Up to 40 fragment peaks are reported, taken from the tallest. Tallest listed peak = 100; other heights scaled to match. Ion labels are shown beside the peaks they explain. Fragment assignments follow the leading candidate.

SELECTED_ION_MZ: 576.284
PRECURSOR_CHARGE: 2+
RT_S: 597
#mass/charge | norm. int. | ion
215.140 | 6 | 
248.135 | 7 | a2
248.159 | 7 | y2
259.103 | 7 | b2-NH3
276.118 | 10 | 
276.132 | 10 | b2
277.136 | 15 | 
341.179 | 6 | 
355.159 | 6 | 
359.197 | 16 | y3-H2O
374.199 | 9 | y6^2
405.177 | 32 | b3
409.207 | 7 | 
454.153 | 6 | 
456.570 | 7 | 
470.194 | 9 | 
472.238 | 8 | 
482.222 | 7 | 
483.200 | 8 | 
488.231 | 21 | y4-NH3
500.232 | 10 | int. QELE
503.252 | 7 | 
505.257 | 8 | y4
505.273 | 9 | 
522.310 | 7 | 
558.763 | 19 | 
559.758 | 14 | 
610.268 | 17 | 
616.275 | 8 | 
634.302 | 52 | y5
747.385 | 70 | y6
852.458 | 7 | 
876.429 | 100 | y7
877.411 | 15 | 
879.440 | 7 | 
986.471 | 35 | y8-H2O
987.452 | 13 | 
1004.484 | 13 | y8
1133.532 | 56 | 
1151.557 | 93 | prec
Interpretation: FQELEQETK
ID confidence: 99%
Modified residues: none; Chemical formula: C50H78N12O19; Bond coverage: 6 of 8; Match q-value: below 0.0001; Taxon: Saccharomyces cerevisiae; Precursor neutral mass: 1150.553 Da

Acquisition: The sample was sourced from Saccharomyces cerevisiae. The sample: strain: BY4741; material: isolated vacuoles; genotype: wild type; time: stationary phase. The digesting enzyme was trypsin.